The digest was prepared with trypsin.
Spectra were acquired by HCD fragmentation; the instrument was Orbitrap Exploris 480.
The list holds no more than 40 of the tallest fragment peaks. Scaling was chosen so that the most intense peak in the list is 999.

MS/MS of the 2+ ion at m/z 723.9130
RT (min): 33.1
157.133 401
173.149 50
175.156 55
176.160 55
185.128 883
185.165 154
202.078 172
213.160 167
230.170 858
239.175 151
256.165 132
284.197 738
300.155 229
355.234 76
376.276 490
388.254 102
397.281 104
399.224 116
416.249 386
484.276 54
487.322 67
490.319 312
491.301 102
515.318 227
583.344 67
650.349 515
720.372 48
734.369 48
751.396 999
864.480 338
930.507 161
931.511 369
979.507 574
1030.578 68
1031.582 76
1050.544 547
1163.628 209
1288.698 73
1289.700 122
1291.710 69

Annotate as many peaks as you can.
mz,ion
376.276,y1 +K[TMT6plex]
490.319,y2 +N
650.349,y3 +C[Carbamidomethyl]
751.396,y4 +T
864.480,y5 +I
979.507,y6 +D
1050.544,y7 +A
1163.628,y8 +L
185.128,b2 +AL
284.197,b3 +V
397.281,b4 +L
583.344,b6 +AD
734.369,y4-NH3
157.133,a2
185.165,int. LV-CO
213.160,int. LV
300.155,int. LAD
399.224,int. VLAD
230.170,cleaved tag

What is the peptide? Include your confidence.
- ALVLADITC[Carbamidomethyl]NK[TMT6plex], probability 0.99

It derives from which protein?
Serine hydroxymethyltransferase (glyA, A0AAD0YTT6, Chryseobacterium indologenes), residues 339 to 349; the same sequence is also encoded elsewhere (other genes: 1).